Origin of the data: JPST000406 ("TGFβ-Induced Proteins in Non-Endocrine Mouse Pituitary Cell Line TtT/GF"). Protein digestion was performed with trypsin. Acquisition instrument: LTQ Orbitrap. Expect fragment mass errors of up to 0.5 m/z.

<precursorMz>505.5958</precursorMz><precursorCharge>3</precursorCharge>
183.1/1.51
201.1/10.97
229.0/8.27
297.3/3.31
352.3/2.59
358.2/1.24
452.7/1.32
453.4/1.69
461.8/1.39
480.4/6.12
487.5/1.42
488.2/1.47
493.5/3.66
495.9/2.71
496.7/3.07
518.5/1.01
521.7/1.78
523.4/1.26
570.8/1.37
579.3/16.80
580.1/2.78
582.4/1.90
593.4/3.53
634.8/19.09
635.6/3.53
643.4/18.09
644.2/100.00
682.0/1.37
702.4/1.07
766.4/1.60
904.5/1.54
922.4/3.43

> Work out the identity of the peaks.
352.3 [y4], 480.4 [y5], 593.4 [y6], 297.3 [y6++], 644.2 [y12++], 229.0 [b2], 358.2 [b3], 922.4 [b8], 634.8 [y12-H2O++], 201.1 [a2], 579.3 [y11++ or a5]

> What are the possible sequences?
#1 DLEDK[+6.0201]EGEIQAGAK[+6.0201] (0.99)

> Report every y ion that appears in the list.
y4, y5, y6 and y12.

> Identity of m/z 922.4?
The annotation at m/z 922.4 is b8, which stands for the first 8 residues (DLEDKEGE), charge 1+.

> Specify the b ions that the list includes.
b2, b3 and b8.